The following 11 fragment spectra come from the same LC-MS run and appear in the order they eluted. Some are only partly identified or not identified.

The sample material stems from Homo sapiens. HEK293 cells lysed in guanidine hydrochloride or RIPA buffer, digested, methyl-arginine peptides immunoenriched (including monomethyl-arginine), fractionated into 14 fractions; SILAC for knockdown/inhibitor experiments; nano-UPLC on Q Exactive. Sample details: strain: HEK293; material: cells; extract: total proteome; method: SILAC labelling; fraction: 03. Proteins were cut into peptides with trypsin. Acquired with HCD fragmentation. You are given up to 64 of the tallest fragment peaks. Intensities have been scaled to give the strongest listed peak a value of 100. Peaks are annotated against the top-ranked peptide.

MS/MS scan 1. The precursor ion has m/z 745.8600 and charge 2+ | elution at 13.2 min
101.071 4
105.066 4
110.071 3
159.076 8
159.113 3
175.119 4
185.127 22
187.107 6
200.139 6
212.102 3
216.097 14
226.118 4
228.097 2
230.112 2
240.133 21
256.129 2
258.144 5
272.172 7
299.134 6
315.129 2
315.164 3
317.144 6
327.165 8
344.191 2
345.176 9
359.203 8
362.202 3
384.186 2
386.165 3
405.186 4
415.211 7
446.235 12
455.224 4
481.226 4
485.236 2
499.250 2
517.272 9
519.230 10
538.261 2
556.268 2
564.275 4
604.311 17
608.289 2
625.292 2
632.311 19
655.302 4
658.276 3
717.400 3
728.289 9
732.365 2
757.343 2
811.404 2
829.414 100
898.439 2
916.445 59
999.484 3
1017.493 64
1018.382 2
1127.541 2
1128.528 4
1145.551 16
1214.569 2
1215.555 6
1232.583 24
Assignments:
* 175.12 = y1 +R
* 272.17 = y2 +P
* 359.20 = y3 +S
* 446.24 = y4 +S
* 517.27 = y5 +A
* 732.37 = y7 +QS
* 829.41 = y8 +P
* 415.21 = y8++
* 916.45 = y9 +S
* 1017.49 = y10 +T
* 1145.55 = y11 +Q
* 1232.58 = y12 +S
* 159.08 = b2 +AS
* 258.14 = b3 +V
* 345.18 = b4 +S
* 811.40 = y8-H2O
* 898.44 = y9-H2O
* 999.48 = y10-H2O
* 1127.54 = y11-H2O
* 1128.53 = y11-NH3
* 564.28 = y11-H2O++
* 1214.57 = y12-H2O
* 1215.56 = y12-NH3
* 240.13 = b3-H2O
* 327.17 = b4-H2O
* 455.22 = b5-H2O
* 556.27 = b6-H2O
* 159.11 = internal SV-CO
* 187.11 = internal SV
* 212.10 = internal QT-H2O
* 216.10 = internal SQ
* 226.12 = internal PQ
* 230.11 = internal QT
* 299.13 = internal SQT-H2O
* 315.16 = internal VSQ
* 317.14 = internal SQT
* 384.19 = internal PQSA
* 101.07 = imm Q
Proposed sequence: ASVSQTSPQSASSPR as its M+1 isotope [90%]
Explained intensity: 77%
Bonds covered: 12 of 14

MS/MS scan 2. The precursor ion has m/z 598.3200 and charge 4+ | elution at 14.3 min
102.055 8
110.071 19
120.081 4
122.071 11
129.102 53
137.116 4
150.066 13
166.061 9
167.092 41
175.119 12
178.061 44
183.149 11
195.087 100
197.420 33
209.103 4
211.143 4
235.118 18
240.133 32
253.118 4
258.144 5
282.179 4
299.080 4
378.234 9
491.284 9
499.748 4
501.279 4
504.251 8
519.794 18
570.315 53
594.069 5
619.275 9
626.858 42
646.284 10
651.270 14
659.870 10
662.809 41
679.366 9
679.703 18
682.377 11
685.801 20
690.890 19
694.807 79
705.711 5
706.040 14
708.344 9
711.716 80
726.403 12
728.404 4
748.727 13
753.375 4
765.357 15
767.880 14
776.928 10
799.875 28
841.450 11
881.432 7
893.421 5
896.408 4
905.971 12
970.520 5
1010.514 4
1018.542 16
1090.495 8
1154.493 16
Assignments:
* 175.12 = y1 +R
* 378.23 = y7++
* 491.28 = y9++ +PE
* 519.79 = y10++ +G
* 570.32 = y11++ +T
* 626.86 = y12++ +L
* 690.89 = y13++ +Q
* 726.40 = y14++ +A
* 776.93 = y15++ +T
* 841.45 = y16++ +E
* 905.97 = y17++ +E
* 1018.54 = y19++ +PK
* 679.37 = y19+++
* 711.72 = y20+++ +P
* 258.14 = b2 +KE
* 1010.51 = b9
* 682.38 = y13-NH3++
* 240.13 = b2-H2O
* 594.07 = precursor-NH3++++
* 102.06 = imm E
* 679.70 = y19+++ 13C
Proposed sequence: KEPPKEETAQLTGPEAGRKPAR [90%]
Precursor mass error: -8.6 ppm
Explained intensity: 35%
Bonds covered: 13 of 21

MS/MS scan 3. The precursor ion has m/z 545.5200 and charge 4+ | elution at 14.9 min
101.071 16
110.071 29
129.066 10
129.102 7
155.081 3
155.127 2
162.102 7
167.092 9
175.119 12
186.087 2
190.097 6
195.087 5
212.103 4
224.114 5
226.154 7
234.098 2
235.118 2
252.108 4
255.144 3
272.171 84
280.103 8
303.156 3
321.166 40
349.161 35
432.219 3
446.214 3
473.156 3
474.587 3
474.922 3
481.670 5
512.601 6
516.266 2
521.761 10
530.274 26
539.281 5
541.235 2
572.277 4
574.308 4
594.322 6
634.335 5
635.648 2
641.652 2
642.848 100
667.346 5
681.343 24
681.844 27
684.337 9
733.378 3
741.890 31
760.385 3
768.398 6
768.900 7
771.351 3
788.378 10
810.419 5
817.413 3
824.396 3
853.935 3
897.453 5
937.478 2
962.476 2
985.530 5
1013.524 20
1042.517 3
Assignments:
* 175.12 = y1 +R
* 432.22 = y3 +QE
* 817.41 = y7
* 741.89 = y13++
* 810.42 = y14++ +H
* 853.94 = y15++ +S
* 897.45 = y16++ +S
* 641.65 = y17+++ +E
* 684.34 = y19+++ +GA
* 129.07 = b2 +GA
* 186.09 = b3 +G
* 733.38 = y13-NH3++
* 101.07 = a2
* 110.07 = imm H
Proposed sequence: GAGAESSHPVRNAQSNALQER [99%]
Precursor mass error: -0.8 ppm
Explained intensity: 20%
Bonds covered: 10 of 20

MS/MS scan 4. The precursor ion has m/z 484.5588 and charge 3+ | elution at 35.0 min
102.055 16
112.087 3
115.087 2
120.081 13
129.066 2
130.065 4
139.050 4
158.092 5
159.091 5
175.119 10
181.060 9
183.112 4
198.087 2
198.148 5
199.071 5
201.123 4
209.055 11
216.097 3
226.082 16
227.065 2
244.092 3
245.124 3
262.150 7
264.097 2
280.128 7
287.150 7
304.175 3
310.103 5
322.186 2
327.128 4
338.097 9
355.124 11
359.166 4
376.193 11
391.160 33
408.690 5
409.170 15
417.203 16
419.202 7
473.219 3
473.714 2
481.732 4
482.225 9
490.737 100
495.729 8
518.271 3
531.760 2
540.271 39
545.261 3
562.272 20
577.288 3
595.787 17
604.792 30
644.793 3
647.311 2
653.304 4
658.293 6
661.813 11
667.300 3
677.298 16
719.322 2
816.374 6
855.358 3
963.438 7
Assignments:
* 175.12 = y1 +R
* 262.15 = y2 +S
* 376.19 = y3 +N
* 562.27 = y4 +W
* 677.30 = y5 +D
* 417.20 = y6++ +R
* 490.74 = y7++ +F
* 540.27 = y8++ +V
* 604.79 = y9++ +E
* 661.81 = y10++ +N
* 244.09 = b2 +EN
* 158.09 = y1-NH3
* 245.12 = y2-NH3
* 359.17 = y3-NH3
* 816.37 = y6-NH3
* 408.69 = y6-NH3++
* 963.44 = y7-NH3
* 481.73 = y7-H2O++
* 482.23 = y7-NH3++
* 531.76 = y8-NH3++
* 595.79 = y9-H2O++
* 653.30 = y10-NH3++
* 226.08 = b2-H2O
* 227.07 = b2-NH3
* 355.12 = b3-H2O
* 102.06 = a1
* 216.10 = a2
* 304.18 = internal FR
* 419.20 = internal FRD
* 518.27 = internal VFRD
* 112.09 = imm R-NH3
* 120.08 = imm F
* 159.09 = imm W
Proposed sequence: ENEVFRDWNSR [99%]
Precursor mass error: -3.0 ppm
Explained intensity: 70%
Bonds covered: 10 of 10

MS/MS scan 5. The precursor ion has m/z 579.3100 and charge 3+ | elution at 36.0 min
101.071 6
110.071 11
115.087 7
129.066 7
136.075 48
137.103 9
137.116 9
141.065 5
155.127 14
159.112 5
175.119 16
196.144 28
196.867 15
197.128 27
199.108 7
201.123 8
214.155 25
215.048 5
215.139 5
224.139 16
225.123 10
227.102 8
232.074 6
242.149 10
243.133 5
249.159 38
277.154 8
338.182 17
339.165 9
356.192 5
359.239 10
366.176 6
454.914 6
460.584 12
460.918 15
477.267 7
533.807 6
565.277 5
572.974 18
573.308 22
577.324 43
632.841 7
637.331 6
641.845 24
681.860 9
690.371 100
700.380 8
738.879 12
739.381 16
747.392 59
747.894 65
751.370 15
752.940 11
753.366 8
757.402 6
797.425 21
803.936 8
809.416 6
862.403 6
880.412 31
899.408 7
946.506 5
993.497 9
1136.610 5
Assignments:
* 175.12 = y1 +R
* 797.43 = y9
* 477.27 = y10++ +R
* 533.81 = y11++ +I
* 577.32 = y12++ +S
* 641.85 = y13++ +E
* 690.37 = y14++ +P
* 460.58 = y14+++
* 747.39 = y15++ +N
* 803.94 = y16++ +L
* 242.15 = b2 +QL
* 356.19 = b3 +N
* 1136.61 = y12-NH3
* 632.84 = y13-H2O++
* 681.86 = y14-NH3++
* 738.88 = y15-NH3++
* 224.14 = b2-H2O
* 225.12 = b2-NH3
* 338.18 = b3-H2O
* 339.17 = b3-NH3
* 101.07 = a1
* 214.16 = a2
* 572.97 = precursor-H2O+++
* 573.31 = precursor-NH3+++
* 199.11 = internal PE-CO
* 201.12 = internal SI
* 227.10 = internal PE
* 366.18 = internal PGGPG
* 460.92 = y14+++ 13C
* 739.38 = y15-NH3++ 13C
* 747.89 = y15++ 13C
Proposed sequence: QLNPESIRPGGPGGLSR as its M+1 isotope [90%]
Explained intensity: 60%
Bonds covered: 9 of 16
Probably co-isolated: YLENYDAIR [z=2] - b2 277.15, y3 359.24, y5 637.33, y6 751.37, y7 880.41, y8 993.50

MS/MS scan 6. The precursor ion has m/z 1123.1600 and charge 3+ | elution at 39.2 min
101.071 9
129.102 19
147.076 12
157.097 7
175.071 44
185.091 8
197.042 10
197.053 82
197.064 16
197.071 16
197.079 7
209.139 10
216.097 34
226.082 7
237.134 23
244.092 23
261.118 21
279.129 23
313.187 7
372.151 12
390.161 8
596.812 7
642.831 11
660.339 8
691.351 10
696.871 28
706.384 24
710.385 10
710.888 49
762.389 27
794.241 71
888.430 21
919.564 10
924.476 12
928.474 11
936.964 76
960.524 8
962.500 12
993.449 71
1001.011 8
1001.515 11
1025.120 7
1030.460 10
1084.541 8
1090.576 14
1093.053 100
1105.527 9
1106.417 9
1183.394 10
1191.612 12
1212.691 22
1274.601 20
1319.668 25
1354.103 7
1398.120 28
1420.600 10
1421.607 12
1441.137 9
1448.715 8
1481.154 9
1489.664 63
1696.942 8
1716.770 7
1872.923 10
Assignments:
* 691.35 = y5
* 762.39 = y6 +A
* 962.50 = y8 +SL
* 1090.58 = y9 +Q
* 1191.61 = y10 +T
* 1319.67 = y12 +GA
* 660.34 = y12++
* 1448.72 = y13 +E
* 888.43 = y17++
* 1872.92 = y18 +P
* 936.96 = y18++
* 1001.01 = y19++ +K
* 1093.05 = y21++ +PS
* 1354.10 = y25++
* 1441.14 = y27++ +SS
* 1489.66 = y28++ +P
* 175.07 = b2 +SS
* 390.16 = b4 +SQ
* 1183.39 = b11
* 129.10 = y1-H2O
* 1084.54 = y21-NH3++
* 1481.15 = y28-NH3++
* 244.09 = b3-H2O
* 372.15 = b4-H2O
* 147.08 = a2
* 157.10 = internal PS-CO
* 185.09 = internal PS
* 216.10 = internal SQ
* 313.19 = internal PSK
* 101.07 = imm Q
* 1001.52 = y19++ 13C
Proposed sequence: SSSQPSSC(+57.02)C(+57.02)SDPSKPGGNVEGATQSLAEQMRK [90%]
Precursor mass error: -8.7 ppm
Explained intensity: 48%
Bonds covered: 15 of 31

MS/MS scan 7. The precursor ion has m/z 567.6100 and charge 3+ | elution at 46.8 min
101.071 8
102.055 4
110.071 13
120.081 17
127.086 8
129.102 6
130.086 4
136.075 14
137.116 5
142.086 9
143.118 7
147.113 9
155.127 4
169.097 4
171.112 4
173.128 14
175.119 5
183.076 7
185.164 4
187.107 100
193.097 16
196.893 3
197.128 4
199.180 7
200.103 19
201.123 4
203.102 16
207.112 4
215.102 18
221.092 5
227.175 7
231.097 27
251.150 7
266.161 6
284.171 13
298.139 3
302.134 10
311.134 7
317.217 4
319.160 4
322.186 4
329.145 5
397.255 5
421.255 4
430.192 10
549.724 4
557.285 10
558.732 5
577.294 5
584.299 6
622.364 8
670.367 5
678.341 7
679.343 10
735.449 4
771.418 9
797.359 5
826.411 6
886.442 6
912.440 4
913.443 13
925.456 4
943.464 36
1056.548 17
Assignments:
* 147.11 = y1 +K
* 284.17 = y2 +H
* 397.26 = y3 +L
* 557.29 = y4 +C(+57.02)
* 670.37 = y5 +L
* 771.42 = y6 +T
* 886.44 = y7 +D
* 943.46 = y8 +G
* 1056.55 = y9 +I
* 215.10 = b2 +DV
* 129.10 = y1-H2O
* 130.09 = y1-NH3
* 266.16 = y2-H2O
* 925.46 = y8-H2O
* 584.30 = y10-H2O++
* 298.14 = b3-H2O
* 797.36 = b8-H2O
* 187.11 = a2
* 143.12 = internal IG-CO
* 171.11 = internal IG
* 173.13 = internal VT-CO
* 201.12 = internal VT
* 203.10 = internal TE-CO
* 231.10 = internal TE
* 251.15 = internal LH
* 302.13 = internal TEA
* 102.06 = imm E
* 110.07 = imm H
Proposed sequence: DVTEAQ(+0.98)IGDTLC(+57.02)LHK [85%]; else DVTEAQIGDTLC(+57.02)LHK as its M+1 isotope [15%]
Precursor mass error: -0.3 ppm
Explained intensity: 59%
Bonds covered: 10 of 14

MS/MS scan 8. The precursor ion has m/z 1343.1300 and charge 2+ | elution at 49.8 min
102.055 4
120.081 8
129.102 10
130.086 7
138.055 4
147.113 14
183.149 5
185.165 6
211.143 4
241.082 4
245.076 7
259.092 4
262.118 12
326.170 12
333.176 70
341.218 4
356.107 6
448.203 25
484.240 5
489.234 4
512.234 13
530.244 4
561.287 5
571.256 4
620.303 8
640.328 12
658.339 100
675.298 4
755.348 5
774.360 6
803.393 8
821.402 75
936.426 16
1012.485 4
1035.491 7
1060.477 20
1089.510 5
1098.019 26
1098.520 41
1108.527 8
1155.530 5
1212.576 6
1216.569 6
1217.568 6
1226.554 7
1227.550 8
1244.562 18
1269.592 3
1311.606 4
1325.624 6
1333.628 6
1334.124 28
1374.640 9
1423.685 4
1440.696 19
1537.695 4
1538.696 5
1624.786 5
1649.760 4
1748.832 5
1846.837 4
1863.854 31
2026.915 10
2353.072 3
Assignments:
* 147.11 = y1 +K
* 333.18 = y3 +GE
* 448.20 = y4 +D
* 561.29 = y5 +L
* 658.34 = y6 +P
* 821.40 = y7 +Y
* 936.43 = y8 +D
* 1035.49 = y9 +V
* 1440.70 = y13
* 1624.79 = y15 +PS
* 1012.49 = y18++ +NER
* 1098.02 = y20++ +GN
* 1155.53 = y21++ +D
* 262.12 = b2 +FN
* 1060.48 = b9
* 1244.56 = b11 +PS
* 1649.76 = b15
* 1748.83 = b16 +V
* 1863.85 = b17 +D
* 2026.92 = b18 +Y
* 129.10 = y1-H2O
* 130.09 = y1-NH3
* 640.33 = y6-H2O
* 803.39 = y7-H2O
* 1325.62 = y12-H2O
* 1089.51 = y20-NH3++
* 1226.55 = b11-H2O
* 1846.84 = b17-NH3
* 1216.57 = a11
* 1333.63 = precursor-H2O++
* 1334.12 = precursor-NH3++
* 183.15 = internal PL-CO
* 211.14 = internal PL
* 326.17 = internal PLD
* 489.23 = internal DYPL
* 512.23 = internal PLDGE
* 620.30 = internal PPPNVD
* 102.06 = imm E
* 120.08 = imm F
* 1098.52 = y20++ 13C
* 1217.57 = a11 13C
* 1227.55 = b11-H2O 13C
Proposed sequence: FNIDGNNERPSPPPNVDYPLDGEK as its M+1 isotope [90%]
Explained intensity: 86%
Bonds covered: 14 of 23

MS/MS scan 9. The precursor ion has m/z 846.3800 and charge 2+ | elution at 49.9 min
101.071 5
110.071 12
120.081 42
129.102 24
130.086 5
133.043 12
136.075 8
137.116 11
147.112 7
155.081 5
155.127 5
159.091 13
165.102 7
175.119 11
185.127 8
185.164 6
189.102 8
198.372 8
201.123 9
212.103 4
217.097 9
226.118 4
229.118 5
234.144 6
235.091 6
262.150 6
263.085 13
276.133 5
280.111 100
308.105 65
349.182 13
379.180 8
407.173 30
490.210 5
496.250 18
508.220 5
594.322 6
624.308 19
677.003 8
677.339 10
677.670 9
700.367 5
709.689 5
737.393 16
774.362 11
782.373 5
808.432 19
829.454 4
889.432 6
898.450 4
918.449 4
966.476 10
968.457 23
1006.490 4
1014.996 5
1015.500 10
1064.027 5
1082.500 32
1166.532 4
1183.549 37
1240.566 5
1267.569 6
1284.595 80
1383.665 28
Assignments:
* 175.12 = y1 +R
* 262.15 = y2 +S
* 349.18 = y3 +S
* 496.25 = y4 +F
* 624.31 = y5 +Q
* 737.39 = y6 +L
* 808.43 = y7 +A
* 968.46 = y8 +C(+57.02)
* 1082.50 = y9 +N
* 1183.55 = y10 +T
* 1284.60 = y11 +T
* 1383.67 = y12 +V
* 308.11 = b2 +C(+57.02)F
* 407.17 = b3 +V
* 508.22 = b4 +T
* 1166.53 = y10-NH3
* 1267.57 = y11-NH3
* 490.21 = b4-H2O
* 133.04 = a1
* 280.11 = a2
* 379.18 = a3
* 185.13 = internal AL
* 201.12 = internal VT
* 276.13 = internal QF
* 101.07 = imm Q
* 120.08 = imm F
Proposed sequence: C(+57.02)FVTTNC(+57.02)ALQFSSR as its M+1 isotope [90%]
Explained intensity: 68%
Bonds covered: 12 of 13

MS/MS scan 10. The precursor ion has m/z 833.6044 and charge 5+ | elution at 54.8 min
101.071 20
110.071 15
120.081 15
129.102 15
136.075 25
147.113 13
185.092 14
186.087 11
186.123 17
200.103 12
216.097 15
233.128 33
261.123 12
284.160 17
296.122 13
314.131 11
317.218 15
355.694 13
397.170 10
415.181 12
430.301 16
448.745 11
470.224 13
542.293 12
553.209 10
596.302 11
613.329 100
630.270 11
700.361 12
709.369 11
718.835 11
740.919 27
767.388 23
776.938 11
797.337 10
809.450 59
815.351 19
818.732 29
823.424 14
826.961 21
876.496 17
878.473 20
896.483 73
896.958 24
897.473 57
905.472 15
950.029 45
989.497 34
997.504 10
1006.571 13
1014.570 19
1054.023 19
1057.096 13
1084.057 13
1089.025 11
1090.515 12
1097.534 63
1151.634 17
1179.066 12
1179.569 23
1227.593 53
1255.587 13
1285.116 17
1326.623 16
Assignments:
* 147.11 = y1 +K
* 317.22 = y3 +GL
* 430.30 = y4 +L
* 1014.57 = y9
* 1151.63 = y10 +H
* 709.37 = y12++ +EH
* 823.42 = y14++ +LD
* 896.96 = y15++ +F
* 989.50 = y17++ +GQ
* 1054.02 = y18++ +E
* 1097.53 = y19++ +S
* 1179.07 = y20++ +Y
* 1227.59 = y21++ +P
* 818.73 = y21+++
* 542.29 = b5
* 613.33 = b6 +A
* 355.69 = b7++ +P
* 809.45 = b8 +V
* 896.48 = b9 +S
* 448.75 = b9++
* 129.10 = y1-H2O
* 700.36 = y12-H2O++
* 1089.03 = y19-NH3++
* 596.30 = b6-NH3
* 878.47 = b9-H2O
* 185.09 = internal SP
* 186.09 = internal AN
* 200.10 = internal QA
* 216.10 = internal SQ
* 233.13 = internal PY-CO
* 261.12 = internal PY
* 284.16 = internal PVS
* 415.18 = internal PSET
* 630.27 = internal PSETSQ
* 101.07 = imm Q
* 110.07 = imm H
* 120.08 = imm F
* 136.08 = imm Y
* 1179.57 = y20++ 13C
Proposed sequence: KADVQAPVSPSETSQANPYSEGQFLDEHHSVNFHLGLK [90%]
Precursor mass error: -3.1 ppm
Explained intensity: 68%
Bonds covered: 18 of 37

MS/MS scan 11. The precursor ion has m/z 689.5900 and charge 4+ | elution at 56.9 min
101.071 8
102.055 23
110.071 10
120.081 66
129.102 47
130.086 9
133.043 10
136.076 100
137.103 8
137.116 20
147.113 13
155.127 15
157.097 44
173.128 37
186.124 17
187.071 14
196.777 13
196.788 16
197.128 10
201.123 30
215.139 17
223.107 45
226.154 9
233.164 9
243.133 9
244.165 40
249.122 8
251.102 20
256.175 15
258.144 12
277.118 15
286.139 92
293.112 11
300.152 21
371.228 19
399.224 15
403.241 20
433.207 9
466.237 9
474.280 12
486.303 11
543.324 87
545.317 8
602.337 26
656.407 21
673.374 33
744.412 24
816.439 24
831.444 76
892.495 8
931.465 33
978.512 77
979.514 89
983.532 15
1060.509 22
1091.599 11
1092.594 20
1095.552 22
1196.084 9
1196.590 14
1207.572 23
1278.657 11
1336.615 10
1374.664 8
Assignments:
* 147.11 = y1 +K
* 244.17 = y2 +P
* 486.30 = y5 +GGK
* 543.32 = y6 +G
* 656.41 = y7 +L
* 816.44 = y8 +C(+57.02)
* 931.47 = y9 +D
* 466.24 = y9++
* 1060.51 = y10 +E
* 1207.57 = y11 +F
* 1336.62 = y12 +E
* 1095.55 = y19++
* 1196.59 = y21++ +SN(+0.98)
* 201.12 = b2 +IS
* 129.10 = y1-H2O
* 130.09 = y1-NH3
* 226.15 = y2-H2O
* 433.21 = b4-H2O
* 173.13 = a2
* 101.07 = imm Q
* 102.06 = imm E
* 120.08 = imm F
* 133.04 = imm C(cam)
* 136.08 = imm Y
Proposed sequence: ISYSN(+0.98)PVRQPLYEFEDC(+57.02)LGGGKPK [60%]; else ISYSNPVRQPLYEFEDC(+57.02)LGGGKPK as its M+1 isotope [35%]